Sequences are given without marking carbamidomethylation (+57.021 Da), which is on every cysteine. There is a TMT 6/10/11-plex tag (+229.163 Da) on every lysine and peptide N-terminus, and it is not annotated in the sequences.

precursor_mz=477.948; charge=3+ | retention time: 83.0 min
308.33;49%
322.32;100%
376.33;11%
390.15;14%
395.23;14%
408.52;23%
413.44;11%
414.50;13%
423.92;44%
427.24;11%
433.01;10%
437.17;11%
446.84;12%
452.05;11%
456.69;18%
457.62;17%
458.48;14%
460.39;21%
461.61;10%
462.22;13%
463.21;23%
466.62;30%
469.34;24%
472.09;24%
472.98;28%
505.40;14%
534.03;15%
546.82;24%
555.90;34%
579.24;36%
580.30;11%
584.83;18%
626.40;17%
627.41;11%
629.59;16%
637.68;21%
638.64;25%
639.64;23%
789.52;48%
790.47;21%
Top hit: RAGEPLGVTFR
Est. probability: 0.95
Could also be: none close
Theoretical neutral mass: 1430.8197 Da
Explained intensity: 36%
Bonds covered: 4 of 10
Protein's organism: Homo sapiens
Measured neutral mass: 1430.822 Da
Order not fixed by the main ion series: R1-E4, P5-L6, G7-T9
Fragment assignments:
  322.32 y(2)
  395.23 y(7) 2+
  427.24 b(6) 2+
  505.40 b(8) 2+ or y(4)-NH3
  555.90 b(9) 2+
  579.24 y(5)
  580.30 y(5) 13C
  626.40 b(4)-NH3
  629.59 b(10) 2+
  789.52 y(7)
  790.47 y(7) 13C

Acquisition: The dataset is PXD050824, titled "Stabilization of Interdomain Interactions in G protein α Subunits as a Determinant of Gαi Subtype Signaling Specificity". Organism: Homo sapiens. Proximity-labeling proteomics compared the interaction partners of the closely related G protein subunits Gαi1 and Gαi2 to explain why Gαi1 engages targets such as PDZ-RhoGEF more strongly. Labeled proteins were digested on bead, multiplexed with TMT 11-plex and fractionated, so each run mixes all conditions. The proteins had been digested by trypsin. The mass spectrometer used was Orbitrap Fusion, with CID as the fragmentation method. Fragment masses are of low resolution, good to about 0.5 m/z.